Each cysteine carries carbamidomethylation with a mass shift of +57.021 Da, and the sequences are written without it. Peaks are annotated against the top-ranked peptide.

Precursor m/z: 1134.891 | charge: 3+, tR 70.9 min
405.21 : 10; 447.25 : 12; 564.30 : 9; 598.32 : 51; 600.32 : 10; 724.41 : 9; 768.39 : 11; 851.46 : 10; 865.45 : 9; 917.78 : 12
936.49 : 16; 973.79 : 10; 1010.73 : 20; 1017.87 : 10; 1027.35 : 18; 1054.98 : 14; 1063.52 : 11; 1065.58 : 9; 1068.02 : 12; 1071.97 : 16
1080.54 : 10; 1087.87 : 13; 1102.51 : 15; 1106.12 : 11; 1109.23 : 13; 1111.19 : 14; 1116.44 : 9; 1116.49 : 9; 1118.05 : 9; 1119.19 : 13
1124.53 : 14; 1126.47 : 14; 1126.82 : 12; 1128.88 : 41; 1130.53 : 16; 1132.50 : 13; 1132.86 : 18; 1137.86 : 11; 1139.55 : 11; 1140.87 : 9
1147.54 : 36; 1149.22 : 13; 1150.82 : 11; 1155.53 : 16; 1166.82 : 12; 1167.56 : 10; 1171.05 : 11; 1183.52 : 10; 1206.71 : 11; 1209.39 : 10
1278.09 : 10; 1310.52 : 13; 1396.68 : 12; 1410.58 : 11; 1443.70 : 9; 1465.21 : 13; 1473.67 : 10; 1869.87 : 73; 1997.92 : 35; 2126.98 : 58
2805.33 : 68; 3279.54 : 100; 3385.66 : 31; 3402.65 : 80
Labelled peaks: 3402.65 precursor; 1869.87 y18; 2805.33 y28; 598.32 b6; 1128.88 precursor-H2O+++; 1997.92 y20; 1054.98 y21-NH3++; 447.25 y4; 405.21 int YQL; 851.46 b9
Candidate: TTGQPIPGVNVNVQGAPN[Deamidated]GASTGFDGNYQLSNVK
Estimated confidence: outside chance
Other candidates: TTGQPIPGVNVNVQGAPNGASTGFDGN[Deamidated]YQLSNVK (outside chance)
These differ only in where the modification sits.

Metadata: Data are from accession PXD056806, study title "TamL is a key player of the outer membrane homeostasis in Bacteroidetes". This one is from Flavobacterium johnsoniae. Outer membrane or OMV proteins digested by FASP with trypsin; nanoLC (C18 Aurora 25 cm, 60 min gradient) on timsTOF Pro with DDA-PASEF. The proteins underwent trypsin digestion. These spectra were measured on timsTOF Pro.